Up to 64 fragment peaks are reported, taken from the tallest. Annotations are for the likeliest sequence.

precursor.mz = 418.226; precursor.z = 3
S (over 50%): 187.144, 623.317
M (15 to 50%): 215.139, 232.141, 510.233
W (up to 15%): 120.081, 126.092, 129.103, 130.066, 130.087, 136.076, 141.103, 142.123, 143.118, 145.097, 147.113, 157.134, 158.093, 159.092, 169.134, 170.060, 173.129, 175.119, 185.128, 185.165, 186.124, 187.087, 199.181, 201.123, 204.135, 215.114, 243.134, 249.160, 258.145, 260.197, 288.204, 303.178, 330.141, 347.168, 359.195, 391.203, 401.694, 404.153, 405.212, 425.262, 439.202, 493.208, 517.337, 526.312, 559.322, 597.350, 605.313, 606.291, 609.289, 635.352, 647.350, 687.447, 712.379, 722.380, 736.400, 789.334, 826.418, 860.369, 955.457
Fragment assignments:
ion	m/z
a2	157.134
y1-NH3	158.093
y1	175.119
b2	185.128
y2	288.204
y3	425.262
y4	526.312
y5	597.350
y6	712.379
y7	826.418
y8	955.457
Possible sequences:
* ALIENDATHLR [90%]
Share of listed intensity explained: 10%
Cleavage: one end was not made by the enzyme

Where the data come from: In terms of species, the sample is from Moorella thermoacetica ATCC 39073. The sample: strain: ATCC 39073. The peptides come from proteins digested with trypsin. Spectra from Orbitrap Fusion Lumos, fragmentation method HCD.